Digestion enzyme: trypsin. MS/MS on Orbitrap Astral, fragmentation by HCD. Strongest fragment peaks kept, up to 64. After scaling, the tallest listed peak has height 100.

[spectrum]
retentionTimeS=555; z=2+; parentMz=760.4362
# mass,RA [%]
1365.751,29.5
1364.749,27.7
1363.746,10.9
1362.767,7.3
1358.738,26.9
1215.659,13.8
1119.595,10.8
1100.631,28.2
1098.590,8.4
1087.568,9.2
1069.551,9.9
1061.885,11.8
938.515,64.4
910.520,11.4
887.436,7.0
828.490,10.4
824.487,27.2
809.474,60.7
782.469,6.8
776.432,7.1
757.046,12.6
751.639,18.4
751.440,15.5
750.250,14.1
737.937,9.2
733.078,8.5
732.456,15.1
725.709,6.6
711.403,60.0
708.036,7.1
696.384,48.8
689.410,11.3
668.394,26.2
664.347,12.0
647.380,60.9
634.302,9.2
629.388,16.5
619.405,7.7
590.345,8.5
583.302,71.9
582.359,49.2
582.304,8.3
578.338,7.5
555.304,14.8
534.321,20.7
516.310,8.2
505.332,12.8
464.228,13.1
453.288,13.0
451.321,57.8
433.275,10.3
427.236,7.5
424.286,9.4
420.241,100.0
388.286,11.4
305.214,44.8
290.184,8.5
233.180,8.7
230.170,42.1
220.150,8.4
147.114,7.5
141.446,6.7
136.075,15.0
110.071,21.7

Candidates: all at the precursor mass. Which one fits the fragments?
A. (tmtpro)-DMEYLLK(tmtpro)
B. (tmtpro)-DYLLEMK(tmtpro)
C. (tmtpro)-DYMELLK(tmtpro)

Final answer: B, (tmtpro)-DYLLEMK(tmtpro).

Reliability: near certain, 99%
Fragment ions: 420.241 (b1), 583.302 (b2), 938.515 (b5), 809.474 (b4), 711.403 (y3), 451.321 (y1), 582.359 (y2), 696.384 (b3), 305.214 (tag ion), 1100.631 (y6), 824.487 (y4), 668.394 (a3), 751.440 (precursor-H2O++), 136.075 (immonium Y), 555.304 (a2), 910.520 (a5), 1069.551 (b6)